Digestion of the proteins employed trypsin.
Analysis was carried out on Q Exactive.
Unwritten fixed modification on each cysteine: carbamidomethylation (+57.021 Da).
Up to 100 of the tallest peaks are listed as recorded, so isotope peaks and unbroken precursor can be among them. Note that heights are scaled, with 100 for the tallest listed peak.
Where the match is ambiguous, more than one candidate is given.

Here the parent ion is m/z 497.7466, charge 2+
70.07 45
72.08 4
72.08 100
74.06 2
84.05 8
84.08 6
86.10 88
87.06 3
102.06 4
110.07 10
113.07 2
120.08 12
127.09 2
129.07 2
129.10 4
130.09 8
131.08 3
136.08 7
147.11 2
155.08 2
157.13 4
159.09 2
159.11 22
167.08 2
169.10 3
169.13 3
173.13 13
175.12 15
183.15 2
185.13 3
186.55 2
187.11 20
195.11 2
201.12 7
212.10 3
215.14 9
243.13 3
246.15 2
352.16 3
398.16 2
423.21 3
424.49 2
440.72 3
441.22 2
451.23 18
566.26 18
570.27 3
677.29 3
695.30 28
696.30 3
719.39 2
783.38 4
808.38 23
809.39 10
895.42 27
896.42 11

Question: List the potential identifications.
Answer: VSLEDFER
Probability: 0.99

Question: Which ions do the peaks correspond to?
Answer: {"72.08": "Imm-V", "84.05": "Imm-E-H2O", "86.10": "Imm-L/I", "102.06": "Imm-E", "120.08": "Imm-F", "159.11": "a2", "169.10": "b2-H2O", "173.13": "int. SL-CO", "175.12": "y1", "187.11": "b2", "201.12": "int. SL", "215.14": "int. LE-CO", "243.13": "int. LE", "451.23": "y3", "566.26": "y4", "677.29": "y5-H2O", "695.30": "y5", "696.30": "y5 13C", "808.38": "y6", "809.39": "y6 13C", "895.42": "y7", "896.42": "y7 13C"}